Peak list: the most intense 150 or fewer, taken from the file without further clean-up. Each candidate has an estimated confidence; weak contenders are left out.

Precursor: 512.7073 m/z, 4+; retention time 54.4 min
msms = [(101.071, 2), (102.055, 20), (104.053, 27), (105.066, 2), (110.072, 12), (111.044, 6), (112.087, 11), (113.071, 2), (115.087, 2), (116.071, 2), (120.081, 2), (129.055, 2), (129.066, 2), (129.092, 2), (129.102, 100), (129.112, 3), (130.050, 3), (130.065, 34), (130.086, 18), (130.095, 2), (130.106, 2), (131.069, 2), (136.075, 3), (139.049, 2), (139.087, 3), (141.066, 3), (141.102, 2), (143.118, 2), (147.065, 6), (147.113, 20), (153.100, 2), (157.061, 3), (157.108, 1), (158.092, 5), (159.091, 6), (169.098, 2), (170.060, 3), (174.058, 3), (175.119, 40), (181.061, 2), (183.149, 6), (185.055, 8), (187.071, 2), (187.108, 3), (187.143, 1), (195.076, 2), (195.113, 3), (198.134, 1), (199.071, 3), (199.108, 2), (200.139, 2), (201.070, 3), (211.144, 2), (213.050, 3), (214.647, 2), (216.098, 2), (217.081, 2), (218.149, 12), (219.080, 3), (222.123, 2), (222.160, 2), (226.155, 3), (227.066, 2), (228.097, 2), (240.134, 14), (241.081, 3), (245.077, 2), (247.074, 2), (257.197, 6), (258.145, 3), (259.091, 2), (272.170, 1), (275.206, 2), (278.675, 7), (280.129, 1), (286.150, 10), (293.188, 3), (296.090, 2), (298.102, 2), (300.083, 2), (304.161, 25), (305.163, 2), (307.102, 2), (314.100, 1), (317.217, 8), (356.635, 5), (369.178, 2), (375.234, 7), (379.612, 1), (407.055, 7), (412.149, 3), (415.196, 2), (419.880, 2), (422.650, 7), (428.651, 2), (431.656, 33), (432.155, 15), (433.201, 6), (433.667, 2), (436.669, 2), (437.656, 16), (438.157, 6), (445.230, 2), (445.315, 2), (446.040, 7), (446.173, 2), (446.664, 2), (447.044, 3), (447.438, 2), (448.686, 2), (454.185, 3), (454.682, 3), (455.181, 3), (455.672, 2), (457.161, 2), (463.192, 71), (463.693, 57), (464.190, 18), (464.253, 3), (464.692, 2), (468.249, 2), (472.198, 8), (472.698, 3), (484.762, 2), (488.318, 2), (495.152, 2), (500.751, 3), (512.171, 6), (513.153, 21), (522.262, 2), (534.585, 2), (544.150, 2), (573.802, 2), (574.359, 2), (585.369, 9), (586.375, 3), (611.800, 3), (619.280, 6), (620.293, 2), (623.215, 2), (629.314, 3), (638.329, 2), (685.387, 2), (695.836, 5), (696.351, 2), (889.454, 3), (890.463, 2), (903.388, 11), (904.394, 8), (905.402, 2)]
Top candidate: MDS(ph)DEDEKEGEEEKVAK - secure
Share of listed intensity explained: 26%
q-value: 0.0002
Source protein: Protein IWS1 homolog (IWS1, Q96ST2)
Position in protein: 375-391
Peak assignments:
| m/z | ion |
|---|---|
| 102.06 | imm. E |
| 104.05 | imm. M |
| 129.10 | y1-18 |
| 130.09 | y1-17 |
| 147.11 | y1 |
| 200.14 | y2-18 |
| 214.65 | y4-17^2 |
| 218.15 | y2 |
| 219.08 | a2 |
| 247.07 | b2 |
| 278.68 | y5-18^2 |
| 317.22 | y3 |
| 445.23 | y8^2 |
| 445.32 | y4 |
| 500.75 | y9-18^2 |
| 573.80 | y10^2 |
| 574.36 | y5 |
| 629.31 | y11-18^2 |
| 638.33 | y11^2 |
| 685.39 | y6-18 |
| 695.84 | y12^2 |
| 889.45 | y8 |
| 890.46 | y8 M+1 |

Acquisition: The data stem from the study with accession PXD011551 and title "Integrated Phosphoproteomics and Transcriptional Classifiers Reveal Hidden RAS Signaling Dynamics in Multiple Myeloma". Sample source (organism): Homo sapiens. Cleaved with trypsin. The fragmentation method was HCD, and the measurements were made on Q Exactive Plus.